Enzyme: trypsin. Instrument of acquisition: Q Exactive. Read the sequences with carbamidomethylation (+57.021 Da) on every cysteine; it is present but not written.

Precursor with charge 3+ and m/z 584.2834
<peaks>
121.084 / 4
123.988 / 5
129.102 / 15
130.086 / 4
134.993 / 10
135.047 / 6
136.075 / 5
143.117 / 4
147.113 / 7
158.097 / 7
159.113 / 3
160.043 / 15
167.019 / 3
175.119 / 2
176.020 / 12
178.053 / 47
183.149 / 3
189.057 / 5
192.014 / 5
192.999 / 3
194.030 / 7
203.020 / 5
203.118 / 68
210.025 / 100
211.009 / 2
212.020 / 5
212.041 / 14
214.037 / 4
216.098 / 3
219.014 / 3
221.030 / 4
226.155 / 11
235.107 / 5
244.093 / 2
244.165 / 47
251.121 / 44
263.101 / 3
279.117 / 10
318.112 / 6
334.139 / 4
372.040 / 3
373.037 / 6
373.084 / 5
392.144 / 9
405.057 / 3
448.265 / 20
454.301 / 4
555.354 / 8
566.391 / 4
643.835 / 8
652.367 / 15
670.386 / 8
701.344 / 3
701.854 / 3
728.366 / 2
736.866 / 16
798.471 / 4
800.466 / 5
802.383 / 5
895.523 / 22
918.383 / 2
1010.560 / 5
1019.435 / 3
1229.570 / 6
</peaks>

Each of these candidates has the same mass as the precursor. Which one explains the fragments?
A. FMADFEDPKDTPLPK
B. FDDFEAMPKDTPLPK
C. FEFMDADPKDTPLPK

Choice A (FMADFEDPKDTPLPK).

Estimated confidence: almost certain
Peaks accounted for:
y1 147.113
y2 244.165
y4 454.301
y5 555.354
y7 798.471
y8 895.523
y8^2 448.265
y9 1010.560
y11^2 643.835
y12^2 701.344
y13^2 736.866
y14^2 802.383
b2 279.117
y1-H2O 129.102
y1-NH3 130.086
y2-H2O 226.155
y6-H2O 652.367
a2 251.121
internal MAD 318.112
internal ADF 334.139
internal DFE 392.144